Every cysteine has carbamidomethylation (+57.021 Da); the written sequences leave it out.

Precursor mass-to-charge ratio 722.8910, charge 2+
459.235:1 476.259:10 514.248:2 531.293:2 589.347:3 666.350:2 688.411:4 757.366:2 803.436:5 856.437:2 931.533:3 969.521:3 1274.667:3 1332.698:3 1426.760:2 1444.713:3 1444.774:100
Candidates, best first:
1. LGVDEKDVIPFGR | secure
Share of listed intensity explained: 93%; Bond coverage: 7 of 12; Source protein: Formate--tetrahydrofolate ligase (fhs, B2UN63); Position in protein: 30-42; Organism: Akkermansia muciniphila; Order taken from the database: V3-E5, P10-R13
Annotated peaks:
  476.259 y(4)
  589.347 y(5)
  688.411 y(6)
  803.436 y(7)
  931.533 y(8)
  1274.667 y(11)
  666.350 y(12)++
  514.248 b(5)
  757.366 b(7)
  856.437 b(8)
  969.521 b(9)
  459.235 y(4)-NH3
  1444.774 precursor

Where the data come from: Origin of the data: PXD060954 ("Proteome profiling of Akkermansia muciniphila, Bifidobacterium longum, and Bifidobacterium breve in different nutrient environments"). Species of origin: Akkermansia muciniphila ATCC BAA-835. Cell pellets lysed in 8 M urea, reduced, FASP alkylation and trypsin digestion, C18 ZipTip desalting; nanoElute C18 (25 cm Aurora) separation on a timsTOF Pro in positive DDA-PASEF mode; spectral counting (NSAF) quantification. Recorded for this sample: strain: ATCC BAA-835; treatment: monoculture; medium: BHI base medium; material: cell pellet; time: 24 h. Cleaved with trypsin. Mass spectrometer used: timsTOF Pro.